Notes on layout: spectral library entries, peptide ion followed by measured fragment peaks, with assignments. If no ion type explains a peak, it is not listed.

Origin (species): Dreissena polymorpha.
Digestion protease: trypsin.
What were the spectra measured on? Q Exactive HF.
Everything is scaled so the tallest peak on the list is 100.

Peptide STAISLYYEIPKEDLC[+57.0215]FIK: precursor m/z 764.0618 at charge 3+
161.092 <16> "a2", 171.076 <73> "b2-H2O", 173.129 <12> "internal IS-CO",
185.128 <7> "internal AI", 189.087 <16> "b2", 201.123 <18> "internal IS",
242.114 <83> "b3-H2O", 254.150 <8> "internal AIS-H2O", 260.124 <27> "b3",
260.195 <7> "y2", 272.160 <7> "internal AIS", 293.113 <20> "internal YE",
299.139 <17> "internal YY-CO", 327.134 <16> "internal YY", 364.187 <18> "internal SLY",
406.200 <7> "internal YEI", 456.176 <21> "internal YYE", 567.294 <8> "y4",
575.303 <11> "y9(2+)", 583.312 <7> "internal PKEDL", 680.383 <13> "y5",
743.340 <14> "internal PKEDLC[+57.0215]", 795.409 <7> "y6", 859.432 <9> "y13(2+)",
924.449 <9> "y7", 959.489 <9> "y15(2+)", 1052.553 <7> "y8",
1149.597 <100> "y9", 1262.682 <15> "y10", 1391.722 <12> "y11",
1554.784 <13> "y12"
P(correct): 0.99

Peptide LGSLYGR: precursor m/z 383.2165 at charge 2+
60.045 <3> "immonium S", 86.097 <100> "immonium L/I", 136.076 <15> "immonium Y",
143.118 <7> "a2", 158.092 <2> "y1-NH3", 171.113 <12> "b2",
173.128 <8> "internal SL-CO", 175.119 <15> "y1", 201.123 <2> "internal SL",
215.113 <1> "y2-NH3", 232.141 <6> "y2", 240.134 <7> "b3-H2O",
258.146 <5> "b3", 317.668 <1> "y6-H2O(2+)", 378.178 <6> "y3-NH3",
395.204 <21> "y3", 508.288 <5> "y4", 595.320 <9> "y5",
634.326 <3> "y6-H2O", 652.340 <16> "y6"
P(correct): 0.98